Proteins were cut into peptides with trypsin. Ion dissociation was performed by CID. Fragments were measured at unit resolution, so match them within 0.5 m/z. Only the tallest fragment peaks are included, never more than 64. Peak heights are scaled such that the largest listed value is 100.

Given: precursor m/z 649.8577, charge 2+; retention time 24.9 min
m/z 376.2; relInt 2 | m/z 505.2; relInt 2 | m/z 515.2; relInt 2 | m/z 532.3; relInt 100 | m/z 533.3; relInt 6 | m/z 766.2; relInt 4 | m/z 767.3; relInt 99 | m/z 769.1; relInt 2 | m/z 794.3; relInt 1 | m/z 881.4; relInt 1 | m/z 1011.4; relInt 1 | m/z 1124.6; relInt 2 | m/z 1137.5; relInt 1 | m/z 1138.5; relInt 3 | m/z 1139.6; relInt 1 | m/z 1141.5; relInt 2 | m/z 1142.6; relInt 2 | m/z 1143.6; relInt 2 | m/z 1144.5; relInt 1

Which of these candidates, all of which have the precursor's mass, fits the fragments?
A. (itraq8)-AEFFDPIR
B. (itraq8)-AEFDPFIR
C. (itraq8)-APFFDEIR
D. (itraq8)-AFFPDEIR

Select B ((itraq8)-AEFDPFIR). Matching the b and y ions to the spectrum gives 5 for A, 7 for B, 5 for C and 5 for D.

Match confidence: 99%
Annotation: b1 = 376.2; y4 = 532.3; y4+i = 533.3; b4 = 767.3; b6 = 1011.4; b7 = 1124.6